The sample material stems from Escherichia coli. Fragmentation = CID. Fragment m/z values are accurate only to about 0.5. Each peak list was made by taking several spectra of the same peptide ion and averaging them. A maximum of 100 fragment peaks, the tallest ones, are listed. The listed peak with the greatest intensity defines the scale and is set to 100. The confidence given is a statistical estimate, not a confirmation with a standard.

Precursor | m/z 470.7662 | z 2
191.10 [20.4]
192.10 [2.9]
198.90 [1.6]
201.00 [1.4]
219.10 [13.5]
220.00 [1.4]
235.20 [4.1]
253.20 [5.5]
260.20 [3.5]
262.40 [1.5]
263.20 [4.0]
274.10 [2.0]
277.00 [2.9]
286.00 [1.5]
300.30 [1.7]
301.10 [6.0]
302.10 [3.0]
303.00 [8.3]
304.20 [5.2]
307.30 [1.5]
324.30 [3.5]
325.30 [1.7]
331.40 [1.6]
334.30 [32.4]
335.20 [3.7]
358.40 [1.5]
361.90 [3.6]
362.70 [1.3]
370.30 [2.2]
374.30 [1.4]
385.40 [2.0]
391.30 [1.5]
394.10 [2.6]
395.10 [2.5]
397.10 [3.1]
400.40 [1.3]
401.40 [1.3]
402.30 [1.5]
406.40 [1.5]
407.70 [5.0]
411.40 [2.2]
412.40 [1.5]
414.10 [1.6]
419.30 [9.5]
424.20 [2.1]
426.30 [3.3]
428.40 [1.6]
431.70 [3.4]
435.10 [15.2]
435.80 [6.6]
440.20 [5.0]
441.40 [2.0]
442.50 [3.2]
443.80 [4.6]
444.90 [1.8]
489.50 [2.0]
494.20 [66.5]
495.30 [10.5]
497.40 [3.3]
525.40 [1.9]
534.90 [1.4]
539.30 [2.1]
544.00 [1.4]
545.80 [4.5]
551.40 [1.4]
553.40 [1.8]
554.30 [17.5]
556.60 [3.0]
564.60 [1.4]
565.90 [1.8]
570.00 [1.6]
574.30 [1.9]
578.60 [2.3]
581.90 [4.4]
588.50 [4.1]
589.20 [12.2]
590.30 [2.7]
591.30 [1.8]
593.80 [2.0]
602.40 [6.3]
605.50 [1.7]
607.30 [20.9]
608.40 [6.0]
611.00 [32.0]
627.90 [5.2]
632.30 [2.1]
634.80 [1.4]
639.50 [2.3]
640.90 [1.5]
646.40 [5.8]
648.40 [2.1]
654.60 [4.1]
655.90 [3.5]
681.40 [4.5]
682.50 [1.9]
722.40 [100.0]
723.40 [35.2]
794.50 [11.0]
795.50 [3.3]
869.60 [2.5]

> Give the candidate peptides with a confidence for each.
AFDLPHIK
Match confidence: high, 99%
Close rivals: n/a

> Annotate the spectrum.
m/z 722.40: y6
m/z 494.20: y4
m/z 723.40: y6 M+1
m/z 334.30: b3
m/z 607.30: y5
m/z 191.10: a2
m/z 435.10: y7^2+
m/z 219.10: b2
m/z 794.50: b7
m/z 495.30: y4 M+1
m/z 419.30: a4
m/z 608.40: y5 M+1
m/z 681.40: b6
m/z 260.20: y2
m/z 795.50: b7 M+1
m/z 397.10: y3
m/z 869.60: y7
m/z 682.50: b6 M+1

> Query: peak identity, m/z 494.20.
m/z 494.20: y4, the last 4 residues (PHIK), charge 1+.

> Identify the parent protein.
Nicotinate phosphoribosyltransferase (pncB, P18133), residues 390 to 397.